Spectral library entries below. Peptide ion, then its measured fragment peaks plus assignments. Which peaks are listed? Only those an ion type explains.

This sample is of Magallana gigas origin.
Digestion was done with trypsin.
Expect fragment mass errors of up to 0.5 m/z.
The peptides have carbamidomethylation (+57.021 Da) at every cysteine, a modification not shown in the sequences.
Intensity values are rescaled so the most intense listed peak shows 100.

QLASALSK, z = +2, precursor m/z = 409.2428
234.2=3 = y_2
242.2=3 = b_2
347.3=2 = y_3
383.2=3 = b_4-17
400.4=100 = p-18(2+)
418.3=3 = y_4
505.3=3 = y_5
567.3=2 = b_6-17
576.4=4 = y_6
Reliability: 0.99

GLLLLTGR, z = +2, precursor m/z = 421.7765
143.2=5 = a_2
171.2=22 = b_2
232.2=21 = y_2
284.3=34 = b_3
333.3=48 = y_3
336.8=32 = y_6(2+)
369.4=8 = a_4
379.4=10 = b_4-18
380.5=3 = b_4-18 M+1
397.4=59 = b_4
412.9=81 = p-18(2+)
446.4=100 = y_4
510.4=59 = b_5
559.4=63 = y_5
611.5=29 = b_6
672.5=32 = y_6
Reliability: 0.99